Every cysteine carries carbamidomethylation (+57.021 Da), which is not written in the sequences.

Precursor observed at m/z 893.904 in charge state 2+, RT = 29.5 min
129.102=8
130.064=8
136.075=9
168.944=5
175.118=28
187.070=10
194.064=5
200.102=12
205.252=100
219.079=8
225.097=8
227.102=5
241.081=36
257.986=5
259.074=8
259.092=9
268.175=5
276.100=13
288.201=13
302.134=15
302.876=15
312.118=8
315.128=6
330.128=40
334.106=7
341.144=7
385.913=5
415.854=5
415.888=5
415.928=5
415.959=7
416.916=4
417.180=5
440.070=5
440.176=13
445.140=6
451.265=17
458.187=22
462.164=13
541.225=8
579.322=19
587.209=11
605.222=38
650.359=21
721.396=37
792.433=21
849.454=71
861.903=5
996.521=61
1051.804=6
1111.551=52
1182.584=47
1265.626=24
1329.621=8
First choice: [Acetyl]-TDAQM[Oxidation]ADFGAAAQYLR
Chance of being right: 99%
Theoretical neutral mass: 1785.7992 Da
Matched intensity: 75%
Protein: Myosin-6 (Myh6, Q02566)
Ions assigned: 175.118 y1, 288.201 y2, 451.265 y3, 579.322 y4, 650.359 y5, 721.396 y6, 792.433 y7, 849.454 y8, 996.521 y9, 1111.551 y10, 1182.584 y11, 1329.621 y12, 259.092 b2, 330.128 b3, 458.187 b4, 605.222 b5, 1265.626 y12-CH4SO, 241.081 b2-H2O, 312.118 b3-H2O, 440.176 b4-H2O, 541.225 b5-CH4SO, 587.209 b5-H2O, 302.134 a3, 861.903 precursor-CH4SO++, 187.070 int DA, 200.102 int AQ, 219.079 int M[Oxidation]A, 276.100 int QM[Oxidation], 315.128 int DAQ, 334.106 int M[Oxidation]AD, 462.164 int DAQM[Oxidation], 136.075 Y immonium

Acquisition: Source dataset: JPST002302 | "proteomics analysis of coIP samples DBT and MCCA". Organism: Mus musculus. Heart lysates in RIPA buffer immunoprecipitated with anti-DBT, anti-MCCA or IgG on protein G beads; tryptic peptides analysed label-free by nanoLC C18 on Q Exactive HF, positive ESI, data-dependent acquisition. Proteins were digested with trypsin. Spectra were acquired by HCD fragmentation.